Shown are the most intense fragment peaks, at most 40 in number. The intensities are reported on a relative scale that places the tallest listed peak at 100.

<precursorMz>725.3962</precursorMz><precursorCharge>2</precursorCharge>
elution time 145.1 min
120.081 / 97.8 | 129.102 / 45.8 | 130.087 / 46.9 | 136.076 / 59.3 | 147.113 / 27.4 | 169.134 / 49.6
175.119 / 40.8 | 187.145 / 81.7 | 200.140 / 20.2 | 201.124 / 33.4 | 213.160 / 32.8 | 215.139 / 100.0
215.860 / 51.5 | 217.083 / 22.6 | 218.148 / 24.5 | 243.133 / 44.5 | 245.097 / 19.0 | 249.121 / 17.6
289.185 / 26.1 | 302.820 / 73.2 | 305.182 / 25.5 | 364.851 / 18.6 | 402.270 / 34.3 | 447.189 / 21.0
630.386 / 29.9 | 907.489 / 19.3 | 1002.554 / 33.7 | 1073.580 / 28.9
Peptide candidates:
1. LESETFILDLAAK	high
Elemental formula: C66H108N14O22; Calculated monoisotopic mass: 1448.7763 Da; Measured neutral mass: 1448.778 Da
Assignments: imm F at 120.081, y1-H2O at 129.102, y1-NH3 at 130.087, y1 at 147.113, y2-H2O at 200.140, y2-NH3 at 201.124, a2 at 215.139, int ES at 217.083, y2 at 218.148, b2 at 243.133, int TF at 249.121, y3 at 289.185, y4 at 402.270, y6 at 630.386

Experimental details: Organisms in this study: Candida albicans and Proteus mirabilis HI4320. Enzymatic digestion was performed using trypsin. For these measurements the instrument was Q Exactive HF.